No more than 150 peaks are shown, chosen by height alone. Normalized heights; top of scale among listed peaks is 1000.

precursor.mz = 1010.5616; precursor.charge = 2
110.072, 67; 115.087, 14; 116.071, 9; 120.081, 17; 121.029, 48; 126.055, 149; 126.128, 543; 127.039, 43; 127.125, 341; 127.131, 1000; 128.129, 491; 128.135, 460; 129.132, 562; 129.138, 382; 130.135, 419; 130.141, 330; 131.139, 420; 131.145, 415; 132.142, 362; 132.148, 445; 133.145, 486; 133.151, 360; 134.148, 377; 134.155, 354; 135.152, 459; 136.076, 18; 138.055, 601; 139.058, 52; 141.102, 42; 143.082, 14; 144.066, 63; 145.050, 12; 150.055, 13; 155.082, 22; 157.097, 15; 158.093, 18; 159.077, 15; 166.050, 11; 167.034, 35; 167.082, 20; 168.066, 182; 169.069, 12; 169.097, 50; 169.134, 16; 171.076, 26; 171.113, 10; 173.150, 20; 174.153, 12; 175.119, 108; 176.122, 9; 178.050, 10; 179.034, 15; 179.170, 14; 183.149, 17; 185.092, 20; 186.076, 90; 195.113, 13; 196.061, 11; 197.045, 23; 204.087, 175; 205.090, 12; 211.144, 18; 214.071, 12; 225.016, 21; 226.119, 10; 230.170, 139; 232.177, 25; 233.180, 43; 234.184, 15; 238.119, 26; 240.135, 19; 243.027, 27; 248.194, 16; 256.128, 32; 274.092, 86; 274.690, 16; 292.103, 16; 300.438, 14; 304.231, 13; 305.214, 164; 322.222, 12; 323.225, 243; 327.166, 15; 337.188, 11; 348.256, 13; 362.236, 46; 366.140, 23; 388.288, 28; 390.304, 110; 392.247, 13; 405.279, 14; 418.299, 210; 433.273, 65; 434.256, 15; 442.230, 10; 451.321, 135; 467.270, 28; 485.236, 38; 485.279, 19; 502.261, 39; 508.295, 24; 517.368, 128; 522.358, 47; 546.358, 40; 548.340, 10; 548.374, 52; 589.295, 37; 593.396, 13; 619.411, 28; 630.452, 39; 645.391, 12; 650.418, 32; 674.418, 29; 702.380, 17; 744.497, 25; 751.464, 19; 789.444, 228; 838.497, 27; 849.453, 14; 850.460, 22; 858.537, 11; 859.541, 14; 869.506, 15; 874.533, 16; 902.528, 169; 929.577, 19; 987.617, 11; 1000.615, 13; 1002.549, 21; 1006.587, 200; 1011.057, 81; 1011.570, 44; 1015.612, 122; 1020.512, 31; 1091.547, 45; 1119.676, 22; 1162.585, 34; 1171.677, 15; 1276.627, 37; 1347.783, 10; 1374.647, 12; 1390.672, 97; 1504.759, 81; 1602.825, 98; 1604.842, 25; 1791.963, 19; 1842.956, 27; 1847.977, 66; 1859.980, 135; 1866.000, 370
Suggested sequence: (+304.21)-IVINNAAGNFISPTER
ID confidence: 99%
PTMs: a TMTpro tag on the N-terminus
Calculated monoisotopic mass: 2019.1074 Da
Precursor error: +0.6 ppm
Termini: one end was not made by the enzyme
Peak identities: immonium F (120.081) | reporter ion (126.128) | reporter ion (127.125) | reporter ion (127.131) | reporter ion (128.129) | reporter ion (128.135) | reporter ion (129.132) | reporter ion (129.138) | reporter ion (130.135) | reporter ion (130.141) | reporter ion (131.139) | reporter ion (131.145) | reporter ion (132.142) | reporter ion (132.148) | reporter ion (133.145) | reporter ion (133.151) | reporter ion (134.148) | reporter ion (134.155) | reporter ion (135.152) | y1-NH3 (158.093) | y1 (175.119) | y1 M+1 (176.122) | tag ion (305.214) | a1 (390.304) | b1 (418.299) | y4-NH3 (485.236) | y4 (502.261) | b2 (517.368) | y5 (589.295) | b3 (630.452) | y6 (702.380) | b4 (744.497) | y7 (849.453) | b5 (858.537) | b6 (929.577) | b7 (1000.615) | y9 (1020.512) | y10 (1091.547) | y11 (1162.585) | b9 (1171.677) | y12 (1276.627) | y13 (1390.672) | y15 (1602.825)

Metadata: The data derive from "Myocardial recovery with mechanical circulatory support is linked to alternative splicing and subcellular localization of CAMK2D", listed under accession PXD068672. Source species: Homo sapiens. Experimental condition: material: left ventricular myocardium. Digestion: trypsin. The instrument in this experiment was Q Exactive HF-X. Where isotope peaks gave a fragment's charge, it was converted to its singly charged m/z.